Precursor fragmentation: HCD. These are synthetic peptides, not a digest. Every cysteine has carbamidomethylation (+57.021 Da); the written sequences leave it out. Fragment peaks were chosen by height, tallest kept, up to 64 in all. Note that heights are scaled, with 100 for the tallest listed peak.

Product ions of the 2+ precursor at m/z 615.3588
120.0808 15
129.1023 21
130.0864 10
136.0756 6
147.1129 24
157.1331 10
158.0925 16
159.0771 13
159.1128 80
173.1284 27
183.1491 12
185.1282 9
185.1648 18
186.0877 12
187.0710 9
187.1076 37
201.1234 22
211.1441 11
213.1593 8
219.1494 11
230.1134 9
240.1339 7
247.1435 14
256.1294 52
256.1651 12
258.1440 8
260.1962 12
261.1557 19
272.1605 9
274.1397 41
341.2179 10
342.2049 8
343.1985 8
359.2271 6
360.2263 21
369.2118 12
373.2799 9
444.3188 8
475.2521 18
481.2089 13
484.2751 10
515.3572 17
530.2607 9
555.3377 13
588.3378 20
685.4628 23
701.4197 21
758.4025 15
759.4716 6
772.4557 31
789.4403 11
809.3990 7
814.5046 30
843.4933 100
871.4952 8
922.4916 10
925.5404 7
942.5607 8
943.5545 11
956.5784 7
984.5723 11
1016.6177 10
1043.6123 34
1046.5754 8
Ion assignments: y1 +K = 147.1129; y2 +N = 261.1557; y3 +V = 360.2263; y4 +D = 475.2521; y5 +L = 588.3378; y6 +L = 701.4197; y7 +A = 772.4557; y8 +A = 843.4933; y9 +I = 956.5784; y10 +S = 1043.6123; b2 +SV = 187.1076; b3 +S = 274.1397; y1-H2O = 129.1023; y1-NH3 = 130.0864; y3-NH3 = 343.1985; y6-H2O^2+ = 342.2049; b3-H2O = 256.1294; b4-H2O = 369.2118; a2 = 159.1128; int(IA-CO) = 157.1331; int(SI-CO) = 173.1284; int(IA) = 185.1282; int(SI) = 201.1234; int(IAA) = 256.1651; int(SIA) = 272.1605
Rank 1: SVSIAALLDVNK (very strong)
Elemental formula: C54H96N14O18
Precursor mass error: +0.3 ppm
Matched intensity: 60%
Measured neutral mass: 1228.703 Da
Stretches of unproven order: S1-V2